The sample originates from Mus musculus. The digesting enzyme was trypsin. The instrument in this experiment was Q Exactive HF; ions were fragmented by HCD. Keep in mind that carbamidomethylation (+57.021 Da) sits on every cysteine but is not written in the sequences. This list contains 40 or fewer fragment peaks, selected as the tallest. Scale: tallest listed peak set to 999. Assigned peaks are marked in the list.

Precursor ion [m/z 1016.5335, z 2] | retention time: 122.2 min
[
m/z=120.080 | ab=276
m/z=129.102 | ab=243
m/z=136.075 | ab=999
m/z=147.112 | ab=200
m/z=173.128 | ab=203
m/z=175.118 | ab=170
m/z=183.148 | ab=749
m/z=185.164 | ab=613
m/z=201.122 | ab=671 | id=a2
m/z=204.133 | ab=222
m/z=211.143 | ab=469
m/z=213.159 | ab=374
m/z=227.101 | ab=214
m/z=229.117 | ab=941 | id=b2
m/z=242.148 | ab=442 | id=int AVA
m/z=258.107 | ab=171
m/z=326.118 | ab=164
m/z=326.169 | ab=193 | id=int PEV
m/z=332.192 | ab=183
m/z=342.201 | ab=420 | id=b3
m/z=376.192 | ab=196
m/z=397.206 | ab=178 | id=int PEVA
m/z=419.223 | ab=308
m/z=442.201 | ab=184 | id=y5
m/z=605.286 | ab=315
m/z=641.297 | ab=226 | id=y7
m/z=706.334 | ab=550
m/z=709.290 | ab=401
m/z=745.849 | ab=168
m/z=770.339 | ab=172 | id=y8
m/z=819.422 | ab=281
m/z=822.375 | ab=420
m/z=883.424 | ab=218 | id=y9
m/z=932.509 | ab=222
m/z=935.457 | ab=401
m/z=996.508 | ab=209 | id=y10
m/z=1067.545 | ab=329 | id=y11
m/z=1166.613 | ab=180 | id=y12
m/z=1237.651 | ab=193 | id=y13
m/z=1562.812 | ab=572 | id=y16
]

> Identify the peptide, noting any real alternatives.
1. DLLQPEVAVALLEAQAGTGH (prob. 0.99)

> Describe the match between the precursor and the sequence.
Referenced to the computed m/z of 1016.5391, the error is -5.5 ppm.

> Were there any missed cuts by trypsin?
No missed cleavages.